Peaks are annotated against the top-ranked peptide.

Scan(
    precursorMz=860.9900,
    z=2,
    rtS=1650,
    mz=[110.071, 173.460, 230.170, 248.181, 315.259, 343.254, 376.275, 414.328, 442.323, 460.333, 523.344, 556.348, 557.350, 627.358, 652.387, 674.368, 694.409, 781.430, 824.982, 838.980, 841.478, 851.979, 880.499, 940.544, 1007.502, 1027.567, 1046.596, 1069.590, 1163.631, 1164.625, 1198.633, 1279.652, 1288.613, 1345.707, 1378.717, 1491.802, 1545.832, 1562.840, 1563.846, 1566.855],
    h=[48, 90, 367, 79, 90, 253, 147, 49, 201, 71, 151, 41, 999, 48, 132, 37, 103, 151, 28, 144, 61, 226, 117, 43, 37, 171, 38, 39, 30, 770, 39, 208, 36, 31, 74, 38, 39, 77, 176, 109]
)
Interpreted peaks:
| m/z | ion |
|---|---|
| 557.350 | b3 |
| 1164.625 | y7 |
| 230.170 | cleaved tag |
| 343.254 | b1 |
| 851.979 | precursor-H2O²⁺ |
| 1279.652 | y8 |
| 442.323 | b2 |
| 1027.567 | y6 |
| 781.430 | y4 |
| 523.344 | y2 |
| 376.275 | y1 |
| 652.387 | y3 |
| 880.499 | y5 |
| 694.409 | b4 |
| 315.259 | a1 |
| 1378.717 | y9 |
| 841.478 | b5 |
| 414.328 | a2 |
| 110.071 | imm(H) |
| 940.544 | b6 |
| 1069.590 | b7 |
| 1198.633 | b8 |
| 1345.707 | b9 |
Likeliest peptide: [+229.1629]-LVN[+0.9840]HFVEEFK[+229.1629]
Assignment confidence: very high, 99%
Mass error: +3.1 ppm
Cleavages seen: 9 of 9
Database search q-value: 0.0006
Taxon: Homo sapiens
Residues the ladder does not order: none

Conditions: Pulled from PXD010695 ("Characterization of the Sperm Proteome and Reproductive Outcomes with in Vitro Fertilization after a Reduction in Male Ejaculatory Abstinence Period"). The origin of the sample is Homo sapiens. Conditions of this sample: material: sperm from semen; clinical group: normal. The enzyme used for digestion was trypsin. The mass spectrometer used was Orbitrap Fusion, with HCD as the fragmentation method.